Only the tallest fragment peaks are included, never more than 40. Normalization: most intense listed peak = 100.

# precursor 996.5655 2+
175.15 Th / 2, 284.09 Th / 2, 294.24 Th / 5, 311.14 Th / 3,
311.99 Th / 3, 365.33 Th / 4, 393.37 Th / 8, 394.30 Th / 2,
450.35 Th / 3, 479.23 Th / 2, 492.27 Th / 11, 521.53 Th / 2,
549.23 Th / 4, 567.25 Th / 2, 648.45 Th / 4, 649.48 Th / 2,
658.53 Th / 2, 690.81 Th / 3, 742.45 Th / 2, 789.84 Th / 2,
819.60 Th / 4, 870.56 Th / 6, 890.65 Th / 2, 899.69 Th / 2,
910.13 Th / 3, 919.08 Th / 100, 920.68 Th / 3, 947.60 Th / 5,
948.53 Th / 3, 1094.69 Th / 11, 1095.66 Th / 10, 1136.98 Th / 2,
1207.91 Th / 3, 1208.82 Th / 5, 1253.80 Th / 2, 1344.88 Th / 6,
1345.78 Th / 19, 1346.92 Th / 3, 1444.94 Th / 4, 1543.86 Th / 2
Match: GVPPVVVHLFGAPFITWR - 90%
Elemental formula: C99H146N24O20; Theoretical neutral mass: 1991.1145 Da; Error: +1.0 ppm; Matched intensity: 20%; Cleavages seen: 9 of 17; Order not fixed by the main ion series: G1-V5, P13-W17
What each peak is:
1094.69,y9
1344.88,y11
947.60,y8
648.45,b7
549.23,b6
819.60,y6
450.35,b5
948.53,y8 isotope
1207.91,y10
521.53,a6
175.15,y1
649.48,b7 isotope
890.65,y7
1253.80,b13-NH3

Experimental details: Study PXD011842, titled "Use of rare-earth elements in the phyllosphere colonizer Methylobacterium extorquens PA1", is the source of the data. Source organism: Methylorubrum extorquens PA1. Conditions of this sample: strain: PA1; material: bacterial cells. Enzymatic digestion was performed using trypsin. The spectra come from Orbitrap Fusion, and fragmentation was by HCD. Fragments were measured at unit resolution, so match them within 0.5 m/z.